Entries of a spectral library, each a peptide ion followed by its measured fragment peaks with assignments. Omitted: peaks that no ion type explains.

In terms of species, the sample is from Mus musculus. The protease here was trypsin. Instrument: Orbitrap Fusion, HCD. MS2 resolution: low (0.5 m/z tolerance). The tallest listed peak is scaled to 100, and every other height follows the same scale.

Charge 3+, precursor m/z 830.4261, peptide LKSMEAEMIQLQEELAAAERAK
129.18 | 89 <y1-H2O>
242.19 | 34 <b2>
329.17 | 12 <b3>
374.20 | 12 <y3>
503.35 | 12 <y4>
571.30 | 10 <b5-H2O>
574.37 | 19 <y5>
589.30 | 18 <b5>
645.42 | 30 <y6>
646.42 | 12 <y6 13C>
660.40 | 10 <b6>
665.02 | 13 <y12²⁺>
716.46 | 41 <y7>
717.44 | 21 <y7 13C>
766.61 | 17 <b13²⁺>
824.67 | 49 <prec-H2O³⁺>
920.43 | 18 <b8>
958.46 | 26 <b17²⁺ or y9>
1015.77 | 18 <y18²⁺>
1033.58 | 19 <b9>
1087.57 | 33 <y10>
1088.63 | 17 <y10 13C>
1124.82 | 100 <y20²⁺>
1215.63 | 17 <y11>
1216.73 | 13 <y11 13C>
1274.66 | 8 <b11>
1328.73 | 11 <y12>
1329.77 | 8 <y12 13C>
Confidence in the match: confident

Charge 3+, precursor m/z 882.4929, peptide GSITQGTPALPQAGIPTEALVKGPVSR
230.18 | 5 <a3>
240.22 | 7 <b3-H2O>
341.26 | 6 <b4-H2O>
359.23 | 9 <b4>
469.33 | 5 <b5-H2O>
487.33 | 3 <b5>
515.40 | 9 <y5>
544.46 | 2 <b6>
627.51 | 25 <y12²⁺ or b7-H2O>
643.47 | 6 <y6>
645.41 | 5 <b7>
712.63 | 2 <y14²⁺>
742.56 | 3 <y7>
860.75 | 84 <y17²⁺ or b18²⁺>
917.29 | 14 <y18²⁺>
1001.41 | 100 <y20²⁺>
1051.81 | 13 <y21²⁺>
1080.34 | 25 <y22²⁺>
1144.40 | 7 <y23²⁺>
1194.89 | 5 <y24²⁺>
1253.77 | 43 <y12>
1254.73 | 24 <y12 13C>
1423.85 | 4 <y14>
1424.86 | 2 <y14 13C>
Confidence in the match: confident